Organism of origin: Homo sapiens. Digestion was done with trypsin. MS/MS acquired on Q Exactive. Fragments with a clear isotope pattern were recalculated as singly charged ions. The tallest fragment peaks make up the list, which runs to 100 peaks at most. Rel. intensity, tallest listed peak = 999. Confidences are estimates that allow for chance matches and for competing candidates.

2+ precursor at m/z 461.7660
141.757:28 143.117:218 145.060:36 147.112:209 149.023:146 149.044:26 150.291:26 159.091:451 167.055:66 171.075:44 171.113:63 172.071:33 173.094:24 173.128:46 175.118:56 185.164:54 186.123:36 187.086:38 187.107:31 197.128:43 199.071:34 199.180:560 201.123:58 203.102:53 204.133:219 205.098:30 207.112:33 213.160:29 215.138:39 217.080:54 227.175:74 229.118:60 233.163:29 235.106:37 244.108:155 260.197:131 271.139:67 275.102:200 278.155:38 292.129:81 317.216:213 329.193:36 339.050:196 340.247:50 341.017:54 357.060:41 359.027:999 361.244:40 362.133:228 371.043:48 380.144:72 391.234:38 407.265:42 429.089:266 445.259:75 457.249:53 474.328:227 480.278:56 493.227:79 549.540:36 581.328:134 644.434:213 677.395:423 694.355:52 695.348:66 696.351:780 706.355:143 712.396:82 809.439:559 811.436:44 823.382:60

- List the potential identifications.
  ILDTYLGK
Confidence in the match: 99%

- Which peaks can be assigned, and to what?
  147.112	y1
204.133	y2
317.216	y3
480.278	y4
581.328	y5
696.351	y6
809.439	y7
227.175	b2
186.123	y2-18
187.107	y2-17
199.180	a2
362.133	internal-DTY-18
380.144	internal-DTY
493.227	internal-LDTY

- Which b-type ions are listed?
  b2.

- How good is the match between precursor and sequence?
  The error is +0.3 ppm, given a calculated m/z of 461.7658.

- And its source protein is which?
  T-complex protein 1 subunit theta (CCT8, P50990), residues 497 to 504.